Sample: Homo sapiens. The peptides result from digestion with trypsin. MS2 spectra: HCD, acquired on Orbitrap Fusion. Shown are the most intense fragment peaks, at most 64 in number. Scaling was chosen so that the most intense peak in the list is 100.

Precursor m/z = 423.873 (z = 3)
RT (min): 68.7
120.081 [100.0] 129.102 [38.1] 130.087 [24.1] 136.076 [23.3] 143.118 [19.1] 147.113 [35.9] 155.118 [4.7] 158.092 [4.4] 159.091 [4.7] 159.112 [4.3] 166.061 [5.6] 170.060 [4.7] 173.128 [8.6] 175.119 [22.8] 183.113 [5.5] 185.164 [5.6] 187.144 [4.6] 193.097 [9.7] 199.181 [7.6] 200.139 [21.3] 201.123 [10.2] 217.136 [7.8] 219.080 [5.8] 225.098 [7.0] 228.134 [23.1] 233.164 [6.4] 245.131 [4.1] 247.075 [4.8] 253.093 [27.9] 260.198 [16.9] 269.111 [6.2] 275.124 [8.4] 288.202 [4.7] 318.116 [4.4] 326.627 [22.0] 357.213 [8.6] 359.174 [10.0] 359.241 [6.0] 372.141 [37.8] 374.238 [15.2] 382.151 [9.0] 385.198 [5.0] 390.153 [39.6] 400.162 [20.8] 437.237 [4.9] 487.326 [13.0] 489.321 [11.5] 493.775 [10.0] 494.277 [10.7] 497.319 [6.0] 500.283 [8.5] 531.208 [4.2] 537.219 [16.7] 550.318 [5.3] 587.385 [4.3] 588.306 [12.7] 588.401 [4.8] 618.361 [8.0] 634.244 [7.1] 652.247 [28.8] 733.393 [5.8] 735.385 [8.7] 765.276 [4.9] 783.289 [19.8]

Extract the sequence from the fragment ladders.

The precursor sits at m/z 423.873 with charge 3+, so the neutral mass is 1268.597 Da.

Reading the y ions from the C-terminus, with water plus a proton (19.018) as the start:
y1 147.113: +128.095 = K
y2 260.198: +113.085 = L/I
y3 374.238: +114.040 = N
y4 487.326: +113.088 = L/I
y5 618.361: +131.035 = M
y6 733.393: +115.032 = D
Mass difference, last y ion to MH+: 536.21 = residues left unassigned

Start at 1.007 (a proton) and follow the b series from the N-terminus:
b2 253.093: +252.086 = perhaps D + H (order unknown)
b3 390.153: +137.060 = H
b4 537.219: +147.066 = F
b5 652.247: +115.028 = D
b6 783.289: +131.042 = M

Sequence with mass gaps: (252.086 Da)HFDMLNLK. L is written for L/I.

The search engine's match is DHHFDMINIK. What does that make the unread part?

252.086: DH, 252.086 by calculation
The peptide's calculated mass is 1268.597 Da.

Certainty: 0.99
Peak assignments: immonium F (120.08) | y1-H2O+ (129.10) | y1-NH3+ (130.09) | y1+ (147.11) | int. IN-CO (200.14) | int. MI-CO (217.14) | int. DM-CO (219.08) | a2+ (225.10) | int. IN (228.13) | int. MI (245.13) | int. DM (247.08) | b2+ (253.09) | y2+ (260.20) | b4++ (269.11) | int. HH (275.12) | b5++ (326.63) | y3-NH3+ (357.21) | int. MIN (359.17) | b3-H2O+ (372.14) | y3+ (374.24) | b3+ (390.15) | int. HFD (400.16) | y4+ (487.33) | b4+ (537.22) | y5+ (618.36) | b5-H2O+ (634.24) | b5+ (652.25) | y6+ (733.39) | b6-H2O+ (765.28) | b6+ (783.29)